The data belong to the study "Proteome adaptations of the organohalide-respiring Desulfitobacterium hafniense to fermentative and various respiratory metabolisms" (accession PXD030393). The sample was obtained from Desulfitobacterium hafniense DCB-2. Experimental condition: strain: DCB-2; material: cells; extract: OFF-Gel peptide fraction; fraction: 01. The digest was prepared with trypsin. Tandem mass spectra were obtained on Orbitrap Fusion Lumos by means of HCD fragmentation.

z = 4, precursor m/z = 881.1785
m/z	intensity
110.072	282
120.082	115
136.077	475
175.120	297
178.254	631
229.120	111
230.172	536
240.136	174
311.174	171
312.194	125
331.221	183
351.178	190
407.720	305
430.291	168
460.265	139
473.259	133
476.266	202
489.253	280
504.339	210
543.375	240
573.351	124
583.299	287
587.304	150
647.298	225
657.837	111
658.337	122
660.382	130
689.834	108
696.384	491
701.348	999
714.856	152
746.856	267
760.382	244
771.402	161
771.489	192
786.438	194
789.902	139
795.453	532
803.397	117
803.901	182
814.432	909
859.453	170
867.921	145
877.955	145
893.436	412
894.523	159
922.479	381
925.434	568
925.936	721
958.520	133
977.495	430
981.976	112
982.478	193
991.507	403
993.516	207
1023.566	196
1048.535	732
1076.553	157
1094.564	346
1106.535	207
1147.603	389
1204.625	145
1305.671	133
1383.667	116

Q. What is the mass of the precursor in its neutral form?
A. 3520.685 Da, which is the difference m/z − 1.00728 multiplied by 4.

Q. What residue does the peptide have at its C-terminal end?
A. R (arginine).

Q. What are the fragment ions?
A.
- 110.072: imm H
- 120.082: imm F
- 175.120: y1
- 230.172: tag ion
- 331.221: b1
- 460.265: b2
- 573.351: b3
- 583.299: y5-CH4SO
- 647.298: y5
- 660.382: b4
- 689.834: b10++
- 696.384: y6-CH4SO
- 746.856: b11++
- 760.382: y6
- 795.453: y7-CH4SO
- 803.397: b12++
- 803.901: b12++ isotope
- 859.453: y7
- 867.921: b13++
- 894.523: y8-CH4SO
- 922.479: b6
- 925.434: b14++
- 925.936: b14++ isotope
- 958.520: y8
- 981.976: b15++
- 982.478: b15++ isotope
- 993.516: b7
- 1023.566: y9-CH4SO
- 1076.553: b8-H2O
- 1094.564: b8

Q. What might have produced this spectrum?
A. {"(tmt)-TEISFDATHM(ox)NIEDLIDDEEVVITM(ox)SHR": "99%"}

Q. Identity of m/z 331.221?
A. m/z 331.221 = b1; the first residue (T), charge 1+.

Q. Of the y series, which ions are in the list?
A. y1, y5, y6, y7 and y8.

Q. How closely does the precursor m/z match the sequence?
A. Referenced to the computed m/z of 881.1708, the error is +8.7 ppm.

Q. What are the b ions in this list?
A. b1, b2, b3, b4, b6, b7, b8, b10, b11, b12, b13, b14 and b15.